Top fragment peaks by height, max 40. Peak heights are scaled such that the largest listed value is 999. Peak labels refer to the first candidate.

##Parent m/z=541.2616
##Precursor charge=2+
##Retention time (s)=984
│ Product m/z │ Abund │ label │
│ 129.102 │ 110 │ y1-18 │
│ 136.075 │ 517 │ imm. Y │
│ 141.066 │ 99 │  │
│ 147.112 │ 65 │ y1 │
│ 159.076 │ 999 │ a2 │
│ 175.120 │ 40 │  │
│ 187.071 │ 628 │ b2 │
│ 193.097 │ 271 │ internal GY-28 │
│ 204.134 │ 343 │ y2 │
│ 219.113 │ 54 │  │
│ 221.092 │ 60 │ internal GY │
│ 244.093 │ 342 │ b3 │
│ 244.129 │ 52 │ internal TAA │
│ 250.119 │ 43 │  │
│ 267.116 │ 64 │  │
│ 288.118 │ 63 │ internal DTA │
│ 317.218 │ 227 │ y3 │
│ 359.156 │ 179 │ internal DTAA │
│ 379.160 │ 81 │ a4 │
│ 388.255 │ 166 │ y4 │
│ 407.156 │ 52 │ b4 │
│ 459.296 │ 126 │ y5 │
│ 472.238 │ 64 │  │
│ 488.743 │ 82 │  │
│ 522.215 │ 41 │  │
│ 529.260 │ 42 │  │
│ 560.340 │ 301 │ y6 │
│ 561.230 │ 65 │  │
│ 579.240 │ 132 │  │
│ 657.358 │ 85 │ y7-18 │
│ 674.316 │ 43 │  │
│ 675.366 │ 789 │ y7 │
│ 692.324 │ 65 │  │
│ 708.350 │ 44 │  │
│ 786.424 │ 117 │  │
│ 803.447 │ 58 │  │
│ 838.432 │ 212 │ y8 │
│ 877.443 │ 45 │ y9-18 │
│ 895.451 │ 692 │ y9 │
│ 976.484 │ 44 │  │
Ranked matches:
1) DAGYDTAAIGK, 0.99
Modifications: none | Elemental formula: C46H72N12O18 | Calculated mass: 1080.5088 Da | Precursor error: -0.1 ppm | Matched intensity: 85% | Species: Akkermansia muciniphila | Observed mass: 1080.509 Da

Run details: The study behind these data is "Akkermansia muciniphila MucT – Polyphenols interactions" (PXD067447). Sample organism: Akkermansia muciniphila ATCC BAA-835. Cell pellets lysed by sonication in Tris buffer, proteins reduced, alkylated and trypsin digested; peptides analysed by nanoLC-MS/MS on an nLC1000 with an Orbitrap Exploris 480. Proteolysis was carried out with trypsin. Run on Orbitrap Exploris 480, fragmented with HCD.